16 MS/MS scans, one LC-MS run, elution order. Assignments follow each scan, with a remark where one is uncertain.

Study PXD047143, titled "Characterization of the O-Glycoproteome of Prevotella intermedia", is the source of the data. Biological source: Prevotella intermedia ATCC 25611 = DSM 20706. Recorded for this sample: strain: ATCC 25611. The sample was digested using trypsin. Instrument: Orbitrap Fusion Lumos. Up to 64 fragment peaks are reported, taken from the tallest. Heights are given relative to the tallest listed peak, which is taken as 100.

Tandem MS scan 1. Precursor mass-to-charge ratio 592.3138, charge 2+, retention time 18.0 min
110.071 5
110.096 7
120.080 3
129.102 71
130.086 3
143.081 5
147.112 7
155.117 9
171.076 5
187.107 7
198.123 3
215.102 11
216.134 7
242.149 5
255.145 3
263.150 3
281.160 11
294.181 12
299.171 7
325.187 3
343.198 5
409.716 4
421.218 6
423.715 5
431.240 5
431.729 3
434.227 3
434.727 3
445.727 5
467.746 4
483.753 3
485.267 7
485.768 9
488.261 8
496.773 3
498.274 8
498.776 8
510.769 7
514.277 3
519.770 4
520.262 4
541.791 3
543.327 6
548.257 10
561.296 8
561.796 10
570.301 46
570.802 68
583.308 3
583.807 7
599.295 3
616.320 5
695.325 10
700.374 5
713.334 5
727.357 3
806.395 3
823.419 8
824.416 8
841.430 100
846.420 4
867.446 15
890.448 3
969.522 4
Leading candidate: (+26)-TSKPQQGHFK, possible, 55%
Precursor neutral mass: 1182.613 Da
Marked peaks: 110.071 imm. H; 120.080 imm. F; 129.102 y(1)-H2O; 130.086 y(1)-NH3; 147.112 y(1); 187.107 a(2); 215.102 b(2); 294.181 y(2); 325.187 b(3)-H2O; 343.198 b(3); 421.218 y(7) 2+; 431.240 y(3); 445.727 b(8) 2+; 485.267 y(8) 2+; 485.768 y(8) 2+ isotope; 488.261 y(4); 548.257 int(PQQGH); 583.308 parent-H2O 2+; 599.295 y(5)-NH3; 616.320 y(5); 695.325 int(PQQGHF); 727.357 y(6)-NH3; 841.430 y(7); 890.448 b(8); 969.522 y(8)

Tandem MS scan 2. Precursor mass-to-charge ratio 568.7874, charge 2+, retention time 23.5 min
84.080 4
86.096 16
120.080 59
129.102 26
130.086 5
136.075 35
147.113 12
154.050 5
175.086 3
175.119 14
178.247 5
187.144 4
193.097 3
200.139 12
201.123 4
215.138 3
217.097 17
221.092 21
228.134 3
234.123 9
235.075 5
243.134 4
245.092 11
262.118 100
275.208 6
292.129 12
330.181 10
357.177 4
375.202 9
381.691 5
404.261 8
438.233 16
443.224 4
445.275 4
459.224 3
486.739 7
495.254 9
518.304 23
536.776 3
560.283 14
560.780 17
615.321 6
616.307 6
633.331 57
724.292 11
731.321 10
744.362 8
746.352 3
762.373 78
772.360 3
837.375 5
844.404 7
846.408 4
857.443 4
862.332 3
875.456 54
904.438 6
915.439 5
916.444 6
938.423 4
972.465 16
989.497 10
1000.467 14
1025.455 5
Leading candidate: FNIEN(deam)NTKR, confident, 98%
Modifications: deamidation on N5; Calculated mass: 1135.5622 Da; Precursor neutral mass: 1135.560 Da
Marked peaks: 84.080 imm. K-NH3; 86.096 imm. L/I; 120.080 imm. F; 175.119 y(1); 200.139 int(NI-CO); 215.138 int(IE-CO); 228.134 int(NI); 234.123 a(2); 243.134 int(IE); 245.092 b(2)-NH3; 262.118 b(2); 357.177 int(NIE); 375.202 b(3); 381.691 y(6) 2+; 404.261 y(3); 438.233 y(7) 2+; 486.739 y(8)-NH3 2+; 495.254 y(8) 2+; 518.304 y(4); 615.321 y(5)-H2O; 616.307 y(5)-NH3; 633.331 y(5); 744.362 y(6)-H2O; 762.373 y(6); 857.443 y(7)-H2O; 875.456 y(7); 972.465 y(8)-NH3; 989.497 y(8)

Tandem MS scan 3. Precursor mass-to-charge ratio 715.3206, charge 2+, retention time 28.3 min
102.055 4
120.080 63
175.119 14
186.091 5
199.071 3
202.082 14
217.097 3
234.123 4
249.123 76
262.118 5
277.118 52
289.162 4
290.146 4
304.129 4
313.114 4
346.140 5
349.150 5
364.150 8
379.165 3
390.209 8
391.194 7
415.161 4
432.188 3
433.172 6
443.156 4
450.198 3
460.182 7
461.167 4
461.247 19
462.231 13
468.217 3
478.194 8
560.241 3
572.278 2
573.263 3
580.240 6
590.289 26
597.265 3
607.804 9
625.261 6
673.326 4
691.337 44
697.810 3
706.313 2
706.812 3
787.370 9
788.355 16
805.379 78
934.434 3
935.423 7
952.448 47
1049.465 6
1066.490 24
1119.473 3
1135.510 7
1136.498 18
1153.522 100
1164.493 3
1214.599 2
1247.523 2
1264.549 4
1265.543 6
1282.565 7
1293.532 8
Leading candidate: FESNFNTQATN(deam)R, probable, 85%; or FESNFNTQ(deam)ATNR, unlikely, 15%
Modifications: deamidation on N11; Calculated mass: 1428.6270 Da; Precursor neutral mass: 1428.627 Da
Marked peaks under the best match: 102.055 imm. E; 120.080 imm. F; 175.119 y(1); 202.082 int(SN); 234.123 int(NF-CO); 249.123 a(2); 262.118 int(NF); 277.118 b(2); 290.146 y(2); 346.140 b(3)-H2O; 349.150 int(SNF); 364.150 b(3); 391.194 y(3); 450.198 a(4); 460.182 b(4)-H2O; 461.167 b(4)-NH3; 462.231 y(4); 468.217 y(8)-NH3 2+; 478.194 b(4); 572.278 y(5)-H2O; 573.263 y(5)-NH3; 590.289 y(5); 597.265 a(5); 625.261 b(5); 673.326 y(6)-H2O; 691.337 y(6); 706.313 parent-H2O 2+; 706.812 parent-NH3 2+; 787.370 y(7)-H2O; 788.355 y(7)-NH3; 805.379 y(7); 934.434 y(8)-H2O; 935.423 y(8)-NH3; 952.448 y(8); 1049.465 y(9)-NH3; 1066.490 y(9); 1135.510 y(10)-H2O; 1136.498 y(10)-NH3; 1153.522 y(10); 1264.549 y(11)-H2O; 1265.543 y(11)-NH3; 1282.565 y(11)

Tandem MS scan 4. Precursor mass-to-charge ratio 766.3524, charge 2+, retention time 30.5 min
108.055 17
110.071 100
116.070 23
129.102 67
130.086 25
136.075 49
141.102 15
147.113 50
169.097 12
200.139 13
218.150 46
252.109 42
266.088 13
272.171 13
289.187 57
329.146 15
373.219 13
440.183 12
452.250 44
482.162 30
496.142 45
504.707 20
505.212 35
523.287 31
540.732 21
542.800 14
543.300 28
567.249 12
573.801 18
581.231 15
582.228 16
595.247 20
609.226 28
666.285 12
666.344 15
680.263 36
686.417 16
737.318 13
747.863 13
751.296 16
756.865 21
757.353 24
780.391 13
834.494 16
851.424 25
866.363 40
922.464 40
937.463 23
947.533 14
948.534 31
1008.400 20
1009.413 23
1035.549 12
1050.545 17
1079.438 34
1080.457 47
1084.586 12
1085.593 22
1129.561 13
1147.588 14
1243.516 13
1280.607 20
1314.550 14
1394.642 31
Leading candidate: no confident match
Precursor neutral mass: 1530.690 Da

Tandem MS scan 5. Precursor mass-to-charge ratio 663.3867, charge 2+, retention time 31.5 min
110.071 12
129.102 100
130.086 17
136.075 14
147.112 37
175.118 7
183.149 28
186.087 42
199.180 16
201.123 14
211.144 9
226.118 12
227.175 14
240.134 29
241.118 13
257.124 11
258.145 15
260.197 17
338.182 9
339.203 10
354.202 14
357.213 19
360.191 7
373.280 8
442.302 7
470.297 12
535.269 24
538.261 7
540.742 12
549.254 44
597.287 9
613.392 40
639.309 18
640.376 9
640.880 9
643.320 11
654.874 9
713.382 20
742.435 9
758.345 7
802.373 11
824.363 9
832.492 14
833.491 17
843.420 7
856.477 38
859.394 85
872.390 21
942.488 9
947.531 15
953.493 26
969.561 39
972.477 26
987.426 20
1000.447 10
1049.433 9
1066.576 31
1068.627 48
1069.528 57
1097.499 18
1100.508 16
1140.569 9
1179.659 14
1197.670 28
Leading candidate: KEVINEPE(me)LIK, probable, 90%
Modifications: methylation on E8; Calculated mass: 1324.7602 Da; Precursor neutral mass: 1324.759 Da
Marked peaks: 129.102 y(1)-H2O; 130.086 y(1)-NH3; 147.112 y(1); 240.134 b(2)-H2O; 241.118 b(2)-NH3; 258.145 b(2); 260.197 y(2); 339.203 b(3)-H2O; 354.202 int(PE(me)L); 357.213 b(3); 373.280 y(3); 442.302 a(4); 470.297 b(4); 613.392 y(5); 654.874 parent-NH3 2+; 713.382 b(6); 742.435 y(6); 856.477 y(7); 953.493 b(8); 969.561 y(8); 1066.576 b(9); 1068.627 y(9); 1179.659 b(10); 1197.670 y(10)

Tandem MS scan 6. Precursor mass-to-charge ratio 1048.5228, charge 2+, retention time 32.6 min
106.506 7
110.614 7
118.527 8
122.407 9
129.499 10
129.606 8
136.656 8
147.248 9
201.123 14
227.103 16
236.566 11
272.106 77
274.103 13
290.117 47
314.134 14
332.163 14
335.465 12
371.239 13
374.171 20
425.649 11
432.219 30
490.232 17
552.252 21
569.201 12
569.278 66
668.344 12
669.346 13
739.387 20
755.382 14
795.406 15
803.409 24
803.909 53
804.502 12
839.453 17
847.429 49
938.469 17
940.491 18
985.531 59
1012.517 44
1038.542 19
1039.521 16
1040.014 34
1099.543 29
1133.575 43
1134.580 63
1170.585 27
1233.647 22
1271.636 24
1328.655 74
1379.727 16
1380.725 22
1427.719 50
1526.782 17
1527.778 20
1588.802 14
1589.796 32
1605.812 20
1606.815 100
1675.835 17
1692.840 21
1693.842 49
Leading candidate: ASMISPEFVGHTVAVHNGNK via the M+1 peak, confident, 99%
Modifications: none; Calculated mass: 2094.0317 Da; Precursor neutral mass: 2095.031 Da (M+1 peak)
Marked peaks: 272.106 b(3)-H2O; 290.117 b(3); 314.134 int(SPE); 332.163 int(SMI); 374.171 int(PEF); 432.219 y(4); 490.232 b(5); 552.252 y(5)-NH3; 569.278 y(5); 668.344 y(6); 669.346 y(6) isotope; 739.387 y(7); 803.409 y(15) 2+; 803.909 y(15) 2+ isotope; 1012.517 y(19) 2+; 1039.521 parent-NH3 2+; 1040.014 parent-NH3 2+ isotope; 1133.575 y(11); 1134.580 y(11) isotope; 1379.727 y(13); 1380.725 y(13) isotope; 1427.719 b(14); 1526.782 b(15); 1527.778 b(15) isotope; 1588.802 y(15)-NH3; 1589.796 y(15)-NH3 isotope; 1605.812 y(15); 1606.815 y(15) isotope; 1675.835 y(16)-NH3; 1692.840 y(16); 1693.842 y(16) isotope

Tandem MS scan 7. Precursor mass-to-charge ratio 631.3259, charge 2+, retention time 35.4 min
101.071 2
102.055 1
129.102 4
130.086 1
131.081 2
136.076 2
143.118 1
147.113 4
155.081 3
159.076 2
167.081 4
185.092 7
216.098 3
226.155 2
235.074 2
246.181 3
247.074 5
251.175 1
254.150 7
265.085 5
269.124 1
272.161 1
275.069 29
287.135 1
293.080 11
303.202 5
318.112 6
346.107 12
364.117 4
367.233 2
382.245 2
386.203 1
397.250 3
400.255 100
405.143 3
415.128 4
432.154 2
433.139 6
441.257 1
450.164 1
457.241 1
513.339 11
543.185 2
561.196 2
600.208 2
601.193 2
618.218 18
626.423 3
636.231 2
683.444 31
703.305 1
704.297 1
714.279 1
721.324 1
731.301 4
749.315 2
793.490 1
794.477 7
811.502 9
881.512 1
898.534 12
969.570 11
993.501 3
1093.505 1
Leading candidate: EM(diox)ASQGLIPGVK, probable, 90%
Modifications: dioxidation on M2; Calculated mass: 1260.6384 Da; Precursor neutral mass: 1260.637 Da
Marked peaks: 101.071 imm. Q; 102.055 a(1); 129.102 y(1)-H2O; 130.086 y(1)-NH3; 131.081 int(AS-CO); 147.113 y(1); 155.081 int(PG); 159.076 int(AS); 216.098 int(SQ); 235.074 int(M(diox)A); 246.181 y(2); 254.150 int(PGV); 265.085 a(2); 269.124 int(ASQ-H2O); 275.069 b(2)-H2O; 287.135 int(ASQ); 293.080 b(2); 303.202 y(3); 346.107 b(3)-H2O; 364.117 b(3); 367.233 int(IPGV); 382.245 y(4)-H2O; 386.203 int(SQGL); 400.255 y(4); 433.139 b(4)-H2O; 441.257 y(9)-NH3 2+; 450.164 int(M(diox)ASQ); 513.339 y(5); 561.196 b(5)-H2O; 618.218 b(6)-H2O; 626.423 y(6); 636.231 b(6); 683.444 y(7); 731.301 b(7)-H2O; 749.315 b(7); 794.477 y(8)-NH3; 811.502 y(8); 881.512 y(9)-NH3; 898.534 y(9); 969.570 y(10)

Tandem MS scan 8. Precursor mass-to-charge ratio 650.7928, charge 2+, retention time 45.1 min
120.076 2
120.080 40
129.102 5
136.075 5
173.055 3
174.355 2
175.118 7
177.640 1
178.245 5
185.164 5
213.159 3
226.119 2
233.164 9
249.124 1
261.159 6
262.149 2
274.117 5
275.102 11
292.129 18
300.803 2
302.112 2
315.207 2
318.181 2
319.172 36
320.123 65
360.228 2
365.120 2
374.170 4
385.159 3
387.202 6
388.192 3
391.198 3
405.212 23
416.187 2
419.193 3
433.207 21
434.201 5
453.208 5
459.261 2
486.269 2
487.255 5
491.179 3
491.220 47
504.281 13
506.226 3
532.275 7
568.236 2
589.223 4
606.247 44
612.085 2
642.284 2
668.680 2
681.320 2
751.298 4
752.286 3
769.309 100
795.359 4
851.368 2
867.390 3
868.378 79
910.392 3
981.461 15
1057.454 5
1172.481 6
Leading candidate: KDFDNLDYDR, probable, 90%
Modifications: none; Calculated mass: 1299.5731 Da; Precursor neutral mass: 1299.571 Da
Marked peaks: 120.080 imm. F; 136.075 imm. Y; 175.118 y(1); 226.119 b(2)-H2O; 374.170 b(3)-NH3; 391.198 b(3); 453.208 y(3); 506.226 b(4); 568.236 y(4); 642.284 parent-NH3 2+; 681.320 y(5); 795.359 y(6); 910.392 y(7); 1057.454 y(8); 1172.481 y(9)

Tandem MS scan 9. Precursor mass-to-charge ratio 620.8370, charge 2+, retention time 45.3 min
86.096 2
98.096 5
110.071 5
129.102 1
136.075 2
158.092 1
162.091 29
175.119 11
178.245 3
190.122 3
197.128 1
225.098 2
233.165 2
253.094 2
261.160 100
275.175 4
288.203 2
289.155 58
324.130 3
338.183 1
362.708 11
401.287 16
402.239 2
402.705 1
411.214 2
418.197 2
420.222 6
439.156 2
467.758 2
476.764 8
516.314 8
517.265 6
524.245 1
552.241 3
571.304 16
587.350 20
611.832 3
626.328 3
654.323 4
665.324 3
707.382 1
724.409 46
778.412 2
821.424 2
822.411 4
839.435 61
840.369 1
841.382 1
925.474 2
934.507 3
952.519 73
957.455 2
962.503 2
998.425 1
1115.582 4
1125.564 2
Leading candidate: (+26)-VYIDHADILR, likely, 70%
Precursor neutral mass: 1239.659 Da
Marked peaks: 86.096 imm. L/I; 98.096 a(1); 110.071 imm. H; 136.075 imm. Y; 158.092 y(1)-NH3; 175.119 y(1); 225.098 int(DH-CO); 253.094 int(DH); 261.160 a(2); 288.203 y(2); 289.155 b(2); 324.130 int(DHA); 362.708 y(6) 2+; 401.287 y(3); 402.239 b(3); 411.214 y(7)-H2O 2+; 420.222 y(7) 2+; 439.156 int(DHAD); 467.758 y(8)-H2O 2+; 476.764 y(8) 2+; 516.314 y(4); 517.265 b(4); 587.350 y(5); 611.832 parent-H2O 2+; 626.328 a(5); 654.323 b(5); 707.382 y(6)-NH3; 724.409 y(6); 821.424 y(7)-H2O; 822.411 y(7)-NH3; 839.435 y(7); 934.507 y(8)-H2O; 952.519 y(8); 1115.582 y(9)

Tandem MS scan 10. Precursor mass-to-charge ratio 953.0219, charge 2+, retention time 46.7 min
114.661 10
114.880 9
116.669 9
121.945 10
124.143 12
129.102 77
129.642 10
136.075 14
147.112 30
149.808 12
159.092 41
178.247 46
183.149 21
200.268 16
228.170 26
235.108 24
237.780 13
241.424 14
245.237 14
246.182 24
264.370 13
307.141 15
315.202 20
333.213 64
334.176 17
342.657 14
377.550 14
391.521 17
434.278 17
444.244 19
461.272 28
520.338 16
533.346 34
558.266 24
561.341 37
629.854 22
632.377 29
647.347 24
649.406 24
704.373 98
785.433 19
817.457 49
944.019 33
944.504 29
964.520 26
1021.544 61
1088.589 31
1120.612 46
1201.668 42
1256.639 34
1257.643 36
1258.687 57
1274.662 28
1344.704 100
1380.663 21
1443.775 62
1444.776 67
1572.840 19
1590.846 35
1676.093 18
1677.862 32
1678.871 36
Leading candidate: KVSFVAH(ox)VGFLGWQSVK, probable, 90%
Modifications: oxidation on H7; Calculated mass: 1904.0309 Da; Precursor neutral mass: 1904.029 Da
Marked peaks: 129.102 y(1)-H2O; 147.112 y(1); 159.092 imm. W; 228.170 b(2); 235.108 int(SF); 246.182 y(2); 315.202 b(3); 333.213 y(3); 334.176 int(VSF); 444.244 y(4)-NH3; 461.272 y(4); 533.346 a(5); 561.341 b(5); 629.854 b(12) 2+; 632.377 b(6); 647.347 y(5); 704.373 y(6); 785.433 b(7); 817.457 y(7); 944.019 parent-H2O 2+; 944.504 parent-NH3 2+; 964.520 y(8); 1021.544 y(9); 1088.589 b(10); 1120.612 y(10); 1201.668 b(11); 1256.639 y(11)-NH3; 1257.643 y(11)-NH3 isotope; 1258.687 b(12); 1344.704 y(12); 1443.775 y(13); 1444.776 b(13); 1572.840 b(14); 1590.846 y(14); 1677.862 y(15); 1678.871 y(15) isotope

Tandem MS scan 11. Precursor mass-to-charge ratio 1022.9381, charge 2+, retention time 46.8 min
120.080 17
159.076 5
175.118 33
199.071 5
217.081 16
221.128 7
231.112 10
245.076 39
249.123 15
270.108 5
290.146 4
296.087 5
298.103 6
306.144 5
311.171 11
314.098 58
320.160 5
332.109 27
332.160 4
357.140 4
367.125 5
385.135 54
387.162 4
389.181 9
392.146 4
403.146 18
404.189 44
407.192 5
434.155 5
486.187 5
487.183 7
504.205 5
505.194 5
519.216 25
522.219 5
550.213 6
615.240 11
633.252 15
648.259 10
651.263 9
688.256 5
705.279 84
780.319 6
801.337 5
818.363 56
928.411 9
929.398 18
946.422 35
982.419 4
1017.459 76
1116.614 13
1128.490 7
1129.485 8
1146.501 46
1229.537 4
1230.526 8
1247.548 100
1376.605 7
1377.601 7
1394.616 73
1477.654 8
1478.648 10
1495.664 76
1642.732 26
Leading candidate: DESAFTFTEAQLGEDNDR, confident, 99%
Modifications: none; Calculated mass: 2043.8658 Da; Precursor neutral mass: 2043.862 Da
Marked peaks: 120.080 imm. F; 159.076 int(SA); 175.118 y(1); 217.081 a(2); 221.128 int(FT-CO); 231.112 int(FT-H2O); 245.076 b(2); 249.123 int(FT); 290.146 y(2); 306.144 int(SAF); 314.098 b(3)-H2O; 320.160 int(AFT); 332.109 b(3); 385.135 b(4)-H2O; 387.162 y(3)-NH3; 403.146 b(4); 404.189 y(3); 407.192 int(SAFT); 519.216 y(4); 522.219 a(5); 550.213 b(5); 633.252 b(6)-H2O; 648.259 y(5); 651.263 b(6); 688.256 y(6)-NH3; 705.279 y(6); 780.319 b(7)-H2O; 801.337 y(7)-NH3; 818.363 y(7); 928.411 y(8)-H2O; 929.398 y(8)-NH3; 946.422 y(8); 1017.459 y(9); 1128.490 y(10)-H2O; 1129.485 y(10)-NH3; 1146.501 y(10); 1229.537 y(11)-H2O; 1230.526 y(11)-NH3; 1247.548 y(11); 1376.605 y(12)-H2O; 1377.601 y(12)-NH3; 1394.616 y(12); 1477.654 y(13)-H2O; 1478.648 y(13)-NH3; 1495.664 y(13); 1642.732 y(14)

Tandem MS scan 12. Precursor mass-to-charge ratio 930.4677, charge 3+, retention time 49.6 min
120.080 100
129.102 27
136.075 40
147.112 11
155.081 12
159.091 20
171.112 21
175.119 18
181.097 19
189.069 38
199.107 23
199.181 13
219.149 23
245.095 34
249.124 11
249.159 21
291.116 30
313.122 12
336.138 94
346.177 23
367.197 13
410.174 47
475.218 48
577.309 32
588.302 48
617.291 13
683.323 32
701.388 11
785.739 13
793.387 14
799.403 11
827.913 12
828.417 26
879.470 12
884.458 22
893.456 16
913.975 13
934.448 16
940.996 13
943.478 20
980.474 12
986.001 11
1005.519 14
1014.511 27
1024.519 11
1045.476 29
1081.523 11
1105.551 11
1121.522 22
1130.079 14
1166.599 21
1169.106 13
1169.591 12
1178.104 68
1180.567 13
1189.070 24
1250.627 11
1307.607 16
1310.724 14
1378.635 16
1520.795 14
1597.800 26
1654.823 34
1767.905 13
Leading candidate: GMFVPTFEIIGPIKVDH(cam)AYSYYGK, likely, 70%
Precursor neutral mass: 2788.381 Da
Marked peaks: 120.080 imm. F; 129.102 y(1)-H2O; 136.075 imm. Y; 147.112 y(1); 189.069 b(2); 336.138 b(3); 346.177 int(PTF); 367.197 y(3); 475.218 int(PTFE); 588.302 int(PTFEI); 617.291 y(5); 701.388 int(PTFEII); 799.403 y(13) 2+; 827.913 y(14) 2+; 884.458 y(15) 2+; 940.996 y(16) 2+; 1005.519 b(18) 2+; 1045.476 y(8); 1169.106 y(20)-H2O 2+; 1169.591 y(20)-NH3 2+; 1178.104 y(20) 2+; 1597.800 y(13); 1654.823 y(14); 1767.905 y(15)

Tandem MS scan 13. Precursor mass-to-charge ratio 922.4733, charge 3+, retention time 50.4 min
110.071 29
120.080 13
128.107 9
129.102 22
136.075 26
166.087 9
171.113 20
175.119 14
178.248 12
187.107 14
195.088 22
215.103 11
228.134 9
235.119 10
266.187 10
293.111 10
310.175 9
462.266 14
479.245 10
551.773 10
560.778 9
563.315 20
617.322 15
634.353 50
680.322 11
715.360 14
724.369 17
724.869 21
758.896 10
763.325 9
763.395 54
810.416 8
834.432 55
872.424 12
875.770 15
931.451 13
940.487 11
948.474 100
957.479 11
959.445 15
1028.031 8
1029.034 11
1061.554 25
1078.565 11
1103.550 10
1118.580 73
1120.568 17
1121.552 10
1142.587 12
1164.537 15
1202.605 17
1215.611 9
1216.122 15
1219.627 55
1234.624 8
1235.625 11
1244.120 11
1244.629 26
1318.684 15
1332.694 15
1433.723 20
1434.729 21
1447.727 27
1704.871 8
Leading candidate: (ac)-LKEYPHFYLVDVTGLNAEATSSLR, possible, 50%; or LK(ac)EYPHFYLVDVTGLNAEATSSLR, unlikely, 35%
Precursor neutral mass: 2764.398 Da
Marked peaks under the best match: 110.071 imm. H; 120.080 imm. F; 128.107 a(1); 136.075 imm. Y; 171.113 int(GL); 175.119 y(1); 187.107 int(VD-CO); 215.103 int(VD); 228.134 int(LN); 235.119 int(PH); 266.187 b(2)-H2O; 293.111 int(EY); 462.266 y(4); 479.245 b(7) 2+; 551.773 b(8)-H2O 2+; 560.778 b(8) 2+; 563.315 y(5); 617.322 b(9) 2+; 634.353 y(6); 715.360 b(11)-H2O 2+; 724.369 b(11) 2+; 724.869 b(11) 2+ isotope; 763.395 y(7); 810.416 b(6); 834.432 y(8); 931.451 y(9)-NH3; 948.474 y(9); 957.479 b(7); 1061.554 y(10); 1118.580 y(11); 1202.605 y(12)-NH3; 1215.611 b(9)-H2O; 1219.627 y(12); 1332.694 b(10); 1433.723 y(14); 1434.729 y(14) isotope; 1447.727 b(11); 1704.871 b(14)

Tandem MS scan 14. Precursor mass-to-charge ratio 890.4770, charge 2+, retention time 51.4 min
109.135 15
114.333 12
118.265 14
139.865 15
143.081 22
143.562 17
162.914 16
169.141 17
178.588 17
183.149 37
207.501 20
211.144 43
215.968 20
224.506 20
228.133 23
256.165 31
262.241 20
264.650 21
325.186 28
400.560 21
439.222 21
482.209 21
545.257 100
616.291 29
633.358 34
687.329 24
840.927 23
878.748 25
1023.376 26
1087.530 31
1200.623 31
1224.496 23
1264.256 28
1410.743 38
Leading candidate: AALNPIISAIEAAPN(deam)DAK, likely, 80%
Precursor neutral mass: 1778.939 Da
Marked peaks: 143.081 b(2); 256.165 b(3); 325.186 int(LNP); 545.257 y(5); 616.291 y(6); 687.329 y(7); 1087.530 y(11); 1200.623 y(12); 1410.743 y(14)

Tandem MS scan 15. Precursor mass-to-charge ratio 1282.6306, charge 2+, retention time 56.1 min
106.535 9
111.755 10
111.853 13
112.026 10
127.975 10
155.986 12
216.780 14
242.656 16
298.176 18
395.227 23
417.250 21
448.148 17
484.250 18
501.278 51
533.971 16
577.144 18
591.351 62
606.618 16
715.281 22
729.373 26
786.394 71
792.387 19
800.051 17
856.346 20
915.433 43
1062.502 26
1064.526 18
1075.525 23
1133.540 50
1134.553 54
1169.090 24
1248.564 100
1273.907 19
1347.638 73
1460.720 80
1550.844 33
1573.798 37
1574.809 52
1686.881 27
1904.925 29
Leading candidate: VLNM(ox)ADGC(cam)LLLVDAFEGPMPQTR via the M+1 peak, probable, 85%
Modifications: oxidation on M4 and carbamidomethylation on C8; Calculated mass: 2562.2281 Da; Precursor neutral mass: 2563.247 Da (M+1 peak)
Marked peaks: 448.148 int(NM(ox)AD); 484.250 y(4)-NH3; 501.278 y(4); 729.373 y(6); 786.394 y(7); 915.433 y(8); 1062.502 y(9); 1133.540 y(10); 1134.553 y(10) isotope; 1248.564 y(11); 1347.638 y(12); 1460.720 y(13); 1573.798 y(14); 1574.809 y(14) isotope; 1686.881 y(15)

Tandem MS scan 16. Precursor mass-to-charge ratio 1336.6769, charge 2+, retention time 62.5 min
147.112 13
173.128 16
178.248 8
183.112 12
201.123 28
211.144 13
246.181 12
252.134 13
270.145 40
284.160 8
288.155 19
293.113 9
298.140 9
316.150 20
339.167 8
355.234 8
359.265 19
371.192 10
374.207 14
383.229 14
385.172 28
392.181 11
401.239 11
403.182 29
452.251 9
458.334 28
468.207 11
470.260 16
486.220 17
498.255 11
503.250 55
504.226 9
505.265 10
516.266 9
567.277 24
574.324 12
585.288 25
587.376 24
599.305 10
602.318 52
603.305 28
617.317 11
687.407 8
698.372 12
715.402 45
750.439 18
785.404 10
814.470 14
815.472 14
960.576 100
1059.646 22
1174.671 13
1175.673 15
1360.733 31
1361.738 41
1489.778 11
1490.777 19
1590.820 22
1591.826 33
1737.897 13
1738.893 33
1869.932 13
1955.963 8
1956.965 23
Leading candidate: VTSLSDISMFTEGEDVPLYEVLVK via the M+1 peak, confident, 99%
Modifications: none; Calculated mass: 2670.3350 Da; Precursor neutral mass: 2671.339 Da (M+1 peak)
Marked peaks: 147.112 y(1); 173.128 a(2); 183.112 b(2)-H2O; 201.123 b(2); 211.144 int(PL); 246.181 y(2); 270.145 b(3)-H2O; 288.155 b(3); 293.113 int(YE); 298.140 int(LSD-H2O); 316.150 int(LSD); 359.265 y(3); 374.207 int(PLY); 383.229 b(4)-H2O; 392.181 int(YEV); 401.239 b(4); 403.182 int(SLSD); 458.334 y(4); 470.260 b(5)-H2O; 503.250 int(PLYE); 505.265 int(LYEV); 585.288 b(6)-H2O; 587.376 y(5); 602.318 int(PLYEV); 698.372 b(7)-H2O; 715.402 int(PLYEVL); 750.439 y(6); 785.404 b(8)-H2O; 960.576 y(8); 1059.646 y(9); 1174.671 y(10); 1175.673 y(10) isotope; 1360.733 y(12); 1361.738 y(12) isotope; 1489.778 y(13); 1490.777 y(13) isotope; 1590.820 y(14); 1591.826 y(14) isotope; 1737.897 y(15); 1738.893 y(15) isotope; 1955.963 y(17); 1956.965 y(17) isotope